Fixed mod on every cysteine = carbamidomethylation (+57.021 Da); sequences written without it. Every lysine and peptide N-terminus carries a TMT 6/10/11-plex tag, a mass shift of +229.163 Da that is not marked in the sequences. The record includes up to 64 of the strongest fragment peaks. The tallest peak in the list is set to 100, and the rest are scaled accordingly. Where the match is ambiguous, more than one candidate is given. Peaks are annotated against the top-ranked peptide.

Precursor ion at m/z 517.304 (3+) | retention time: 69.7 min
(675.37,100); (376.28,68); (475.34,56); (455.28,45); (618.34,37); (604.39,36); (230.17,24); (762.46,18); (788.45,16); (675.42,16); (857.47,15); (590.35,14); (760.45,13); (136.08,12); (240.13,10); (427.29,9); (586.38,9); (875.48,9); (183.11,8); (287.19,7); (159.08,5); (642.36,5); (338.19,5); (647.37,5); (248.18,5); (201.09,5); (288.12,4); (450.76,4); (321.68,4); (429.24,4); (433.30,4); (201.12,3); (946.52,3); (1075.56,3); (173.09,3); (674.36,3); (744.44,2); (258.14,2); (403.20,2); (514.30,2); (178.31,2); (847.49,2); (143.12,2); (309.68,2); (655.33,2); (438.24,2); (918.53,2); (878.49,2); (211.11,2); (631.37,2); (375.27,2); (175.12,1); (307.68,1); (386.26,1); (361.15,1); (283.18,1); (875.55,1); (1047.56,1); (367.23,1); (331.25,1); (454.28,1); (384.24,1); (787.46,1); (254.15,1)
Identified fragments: {"376.28": "y1", "475.34": "y2", "604.39": "y3", "675.42": "y4", "762.46": "y5", "875.55": "y6", "287.19": "b1", "384.24": "b2", "455.28": "b3", "618.34": "b4", "675.37": "b5", "788.45": "b6", "875.48": "b7", "946.52": "b8", "1075.56": "b9", "586.38": "y3-H2O", "744.44": "y5-H2O", "857.47": "b7-H2O", "427.29": "a3", "590.35": "a4", "647.37": "a5", "760.45": "a6", "847.49": "a7", "918.53": "a8", "1047.56": "a9", "159.08": "int(SA)", "173.09": "int(AE-CO)", "183.11": "int(LS-H2O)", "201.09": "int(AE)", "201.12": "int(LS)", "240.13": "int(GLS-H2O)", "258.14": "int(GLS)", "288.12": "int(SAE)", "136.08": "immonium Y", "230.17": "whole tag"}
Ranking:
  GPAYGLSAEVK (almost certain, 99%)
Molecular formula: C65[13C]8H118N14[15N]2O20 | Calculated mass: 1548.8917 Da | Cleavages seen: 10 of 10 | Protein's organism: Mus musculus | Observed mass: 1548.890 Da

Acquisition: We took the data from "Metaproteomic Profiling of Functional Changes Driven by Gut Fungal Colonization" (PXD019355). Taxon: Mus musculus. Sample conditions: material: jejunal tissue. Enzymatic digestion was performed using trypsin. The mass spectrometer used was Orbitrap Fusion Lumos, with HCD as the fragmentation method.